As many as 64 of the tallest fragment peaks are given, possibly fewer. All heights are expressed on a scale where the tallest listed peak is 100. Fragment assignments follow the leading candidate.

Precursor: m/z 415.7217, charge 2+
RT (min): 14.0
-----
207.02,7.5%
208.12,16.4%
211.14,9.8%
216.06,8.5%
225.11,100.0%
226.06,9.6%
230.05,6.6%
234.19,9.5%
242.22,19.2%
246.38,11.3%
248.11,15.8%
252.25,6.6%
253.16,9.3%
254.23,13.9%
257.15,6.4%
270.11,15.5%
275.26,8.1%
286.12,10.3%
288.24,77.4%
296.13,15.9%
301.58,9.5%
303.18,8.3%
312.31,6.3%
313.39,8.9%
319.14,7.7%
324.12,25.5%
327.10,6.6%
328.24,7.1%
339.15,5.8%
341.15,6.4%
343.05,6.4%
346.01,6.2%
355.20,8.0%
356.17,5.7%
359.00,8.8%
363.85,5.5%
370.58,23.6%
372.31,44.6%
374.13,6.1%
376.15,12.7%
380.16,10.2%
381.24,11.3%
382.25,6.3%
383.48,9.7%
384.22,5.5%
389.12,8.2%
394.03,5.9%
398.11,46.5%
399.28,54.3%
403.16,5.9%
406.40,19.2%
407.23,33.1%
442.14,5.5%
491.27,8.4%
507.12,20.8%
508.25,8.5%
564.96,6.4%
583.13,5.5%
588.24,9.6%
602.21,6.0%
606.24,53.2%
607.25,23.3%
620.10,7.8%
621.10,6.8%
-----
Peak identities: 248.11 y2; 319.14 y3; 507.12 y5; 254.23 y5^2; 606.24 y6; 372.31 y7^2; 225.11 b2; 324.12 b3; 583.13 b6; 230.05 y2-H2O; 207.02 b2-H2O; 296.13 a3; 508.25 y5 iso1; 607.25 y6 iso1
Peptide call: SHVTSATK
Probability: 0.99
Modifications: none
Chemical formula: C34H59N11O13
Calculated monoisotopic mass: 829.4294 Da
Matched intensity: 36%
Protein match: Probable tartrate dehydrogenase/decarboxylase (ycsA, P42958)
Species: Bacillus subtilis
Observed mass: 829.429 Da
Residues whose order the peaks leave open: T4-S5, T7-K8

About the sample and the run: In terms of species, the sample is from Bacillus subtilis subsp. subtilis NCIB 3610 = ATCC 6051 = DSM 10. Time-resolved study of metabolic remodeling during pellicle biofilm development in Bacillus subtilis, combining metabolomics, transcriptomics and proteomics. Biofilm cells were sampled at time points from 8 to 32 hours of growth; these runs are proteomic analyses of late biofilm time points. Conditions of this sample: strain: NCIB 3610; material: pellicle biofilm cells; time: 28 h. Digestion was done with trypsin. The experiment used HCD for fragmentation. MS2 resolution: low (0.5 m/z tolerance).